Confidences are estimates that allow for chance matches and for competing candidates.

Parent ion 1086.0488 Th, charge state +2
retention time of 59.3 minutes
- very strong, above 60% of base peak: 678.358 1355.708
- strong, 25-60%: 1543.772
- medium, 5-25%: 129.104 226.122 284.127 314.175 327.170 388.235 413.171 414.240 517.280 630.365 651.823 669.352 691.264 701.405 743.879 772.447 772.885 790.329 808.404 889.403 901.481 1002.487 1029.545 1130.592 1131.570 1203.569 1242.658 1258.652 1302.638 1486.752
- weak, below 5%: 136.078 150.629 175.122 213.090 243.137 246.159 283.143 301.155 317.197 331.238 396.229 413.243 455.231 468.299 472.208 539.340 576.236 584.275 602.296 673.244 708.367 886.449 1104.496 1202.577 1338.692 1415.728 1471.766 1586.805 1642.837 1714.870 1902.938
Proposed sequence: AGLDDLDTQNFDDVIAHAIK
Confidence: probable, 90%
Not ruled out: none close
Molecular formula: C94H147N25O34; Calculated monoisotopic mass: 2170.0542 Da; Error: +13.3 ppm; Source protein: Pyrroline-5-carboxylate reductase (proC, A0AB35G121); Position in protein: 228-247; Order not shown by the fragments: A1-D5, T8-Q9, N10-I15, A18-K20
Peaks accounted for: 129.104 (y1-H2O+) | 331.238 (y3+) | 468.299 (y4+) | 472.208 (b5+) | 539.340 (y5+) | 1242.658 (y11+) | 1471.766 (y13+) | 1586.805 (y14+)
Looks chimeric with: GDKIPDAEYDVVIEAVGMPQTQEAAIEAAAR, charge 3, m/z 1086.55; its peaks: 175.122 (y1+) | 246.159 (y2+) | 301.155 (b3+) | 317.197 (y3+) | 388.235 (y4+) | 414.240 (b4+) | 517.280 (y5+) | 630.365 (y6+) | 701.405 (y7+) | 901.481 (y9+) | 1029.545 (y10+) | 1104.496 (b10+) | 1130.592 (y11+) | 1203.569 (b11+) | 1258.652 (y12+) | 1302.638 (b12+) | 1355.708 (y13+) | 1415.728 (b13+) | 1486.752 (y14+) | 1543.772 (y15+) | 1642.837 (y16+) | 1714.870 (b16+) | 1902.938 (b18+)

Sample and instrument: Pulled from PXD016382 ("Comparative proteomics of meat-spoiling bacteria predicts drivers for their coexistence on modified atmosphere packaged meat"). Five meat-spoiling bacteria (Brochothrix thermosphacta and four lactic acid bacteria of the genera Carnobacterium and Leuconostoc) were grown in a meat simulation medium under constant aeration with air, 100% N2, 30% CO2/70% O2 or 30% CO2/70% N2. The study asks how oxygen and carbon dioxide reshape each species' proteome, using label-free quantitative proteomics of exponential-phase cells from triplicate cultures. Sample conditions: material: bacterial cells; medium: meat simulation medium; time: exponential growth phase. Digested with trypsin. Precursors were fragmented using HCD; instrument: Q Exactive HF-X.